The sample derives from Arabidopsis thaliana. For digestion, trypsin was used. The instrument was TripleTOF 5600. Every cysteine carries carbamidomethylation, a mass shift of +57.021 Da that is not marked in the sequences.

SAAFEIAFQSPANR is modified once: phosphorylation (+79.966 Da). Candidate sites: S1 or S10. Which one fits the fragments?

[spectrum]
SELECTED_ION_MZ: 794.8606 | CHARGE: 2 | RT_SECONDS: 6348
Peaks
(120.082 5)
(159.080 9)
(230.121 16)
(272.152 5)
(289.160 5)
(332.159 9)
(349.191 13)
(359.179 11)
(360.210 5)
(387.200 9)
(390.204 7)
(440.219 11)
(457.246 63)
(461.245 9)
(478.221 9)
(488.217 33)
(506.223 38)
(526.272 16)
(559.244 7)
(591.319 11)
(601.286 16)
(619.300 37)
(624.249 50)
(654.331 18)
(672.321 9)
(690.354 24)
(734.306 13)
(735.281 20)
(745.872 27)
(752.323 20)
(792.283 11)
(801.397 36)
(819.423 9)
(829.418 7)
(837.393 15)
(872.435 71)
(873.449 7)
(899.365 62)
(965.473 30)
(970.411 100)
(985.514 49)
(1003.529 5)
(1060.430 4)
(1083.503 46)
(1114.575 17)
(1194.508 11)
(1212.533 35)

Position of the modification: S10. Written out: SAAFEIAFQS[Phospho]PANR. It is S10, and not S1, that fits y5 at 624.249, y8 at 970.411 and y9 at 1083.503.

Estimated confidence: confident, 99%
Annotated peaks: 120.082 = F immonium, 289.160 = y2, 390.204 = internal FEI, 440.219 = y4-NH3, 457.246 = y4, 488.217 = b5-H2O, 506.223 = b5, 526.272 = y5-H3PO4, 619.300 = b6, 624.249 = y5, 654.331 = y6-H3PO4, 690.354 = b7, 734.306 = y6-H2O, 735.281 = y6-NH3, 745.872 = precursor-H3PO4++, 752.323 = y6, 801.397 = y7-H3PO4, 872.435 = y8-H3PO4, 899.365 = y7, 965.473 = b9, 970.411 = y8, 985.514 = y9-H3PO4, 1083.503 = y9, 1114.575 = y10-H3PO4, 1194.508 = y10-H2O, 1212.533 = y10